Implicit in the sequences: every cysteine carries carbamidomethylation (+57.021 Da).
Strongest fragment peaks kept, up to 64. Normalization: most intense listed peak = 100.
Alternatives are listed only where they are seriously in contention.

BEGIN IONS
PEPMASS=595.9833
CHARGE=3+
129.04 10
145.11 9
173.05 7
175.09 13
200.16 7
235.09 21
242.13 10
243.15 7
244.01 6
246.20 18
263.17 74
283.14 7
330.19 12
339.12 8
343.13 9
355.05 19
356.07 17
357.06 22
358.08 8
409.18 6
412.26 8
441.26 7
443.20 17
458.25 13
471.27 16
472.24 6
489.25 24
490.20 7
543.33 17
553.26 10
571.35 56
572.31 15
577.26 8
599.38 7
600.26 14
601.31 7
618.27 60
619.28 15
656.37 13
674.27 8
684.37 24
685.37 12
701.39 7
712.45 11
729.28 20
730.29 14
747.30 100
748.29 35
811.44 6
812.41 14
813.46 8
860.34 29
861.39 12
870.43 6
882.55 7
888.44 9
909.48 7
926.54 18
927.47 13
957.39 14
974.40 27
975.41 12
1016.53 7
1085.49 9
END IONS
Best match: KITDILQNLEENEAR, probability 99%
Modifications: none
Precursor error: +0.7 ppm
Share of listed intensity explained: 61%
Taxon: Trichodesmium erythraeum
Labelled peaks:
- y1, 175.09
- b2, 242.13
- y2, 246.20
- b3, 343.13
- b4-NH3, 441.26
- b4, 458.25
- y4, 489.25
- y4 isotope, 490.20
- b5-H2O, 553.26
- b5, 571.35
- b5 isotope, 572.31
- y10-H2O++, 599.38
- y5-H2O, 600.26
- y5, 618.27
- y5 isotope, 619.28
- b6, 684.37
- b6 isotope, 685.37
- y6-H2O, 729.28
- y6, 747.30
- y6 isotope, 748.29
- b7, 812.41
- b7 isotope, 813.46
- y7, 860.34
- y7 isotope, 861.39
- b8-NH3, 909.48
- b8, 926.54
- b8 isotope, 927.47
- y8-NH3, 957.39
- y8, 974.40
- y8 isotope, 975.41
- y9-NH3, 1085.49

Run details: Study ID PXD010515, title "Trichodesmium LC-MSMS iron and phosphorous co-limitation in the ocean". Sample organism: Trichodesmium erythraeum IMS101. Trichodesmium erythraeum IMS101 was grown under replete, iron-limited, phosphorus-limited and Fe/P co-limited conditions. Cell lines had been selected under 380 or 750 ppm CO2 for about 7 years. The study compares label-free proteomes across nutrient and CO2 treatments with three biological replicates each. Conditions of this sample: strain: IMS101. Cleaved with trypsin. Spectrometer: Orbitrap Fusion. MS2 resolution: low (0.5 m/z tolerance).